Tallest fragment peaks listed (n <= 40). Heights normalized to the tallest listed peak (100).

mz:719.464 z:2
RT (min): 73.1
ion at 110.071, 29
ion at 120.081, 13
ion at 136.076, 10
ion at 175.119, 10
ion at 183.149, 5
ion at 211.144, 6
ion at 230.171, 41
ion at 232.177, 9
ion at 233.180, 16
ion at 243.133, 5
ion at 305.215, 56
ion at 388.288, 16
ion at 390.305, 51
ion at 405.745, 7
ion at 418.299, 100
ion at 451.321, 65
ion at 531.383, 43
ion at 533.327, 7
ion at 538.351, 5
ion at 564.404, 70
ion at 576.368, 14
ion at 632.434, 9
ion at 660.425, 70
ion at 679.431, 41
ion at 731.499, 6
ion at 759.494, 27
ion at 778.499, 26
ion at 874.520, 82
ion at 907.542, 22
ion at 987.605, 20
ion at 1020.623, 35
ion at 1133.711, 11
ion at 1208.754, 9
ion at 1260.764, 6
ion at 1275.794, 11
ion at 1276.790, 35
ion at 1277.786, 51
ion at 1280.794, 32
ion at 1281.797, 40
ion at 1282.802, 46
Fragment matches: 243.133 is int. LE; 305.215 is intact tag; 390.305 is a1; 418.299 is b1; 451.321 is y1; 531.383 is b2; 564.404 is y2; 632.434 is a3; 660.425 is b3; 679.431 is y3; 731.499 is a4; 759.494 is b4; 778.499 is y4; 874.520 is b5; 907.542 is y5; 987.605 is b6; 1020.623 is y6
Leading candidate: (tmtpro)-ILEVDLK(tmtpro) (weak, 50%) / (tmtpro)-LLEVDLK(tmtpro) (weak, 50%)
The I/L forms fit the peaks equally well.
Neutral mass: 1436.913 Da

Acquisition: Origin (species): Homo sapiens. Cell lysis in 8 M urea/EPPS, reduction (TCEP), alkylation (iodoacetamide), chloroform-methanol precipitation, Lys-C/trypsin digestion, TMTpro/TMTproD labelling with bridge channel, pooling, Sep-Pak desalting; Orbitrap Exploris 480 / Eclipse LC-MS/MS. Sample conditions: material: cells. Protease for the digest: trypsin. Fragmented by HCD.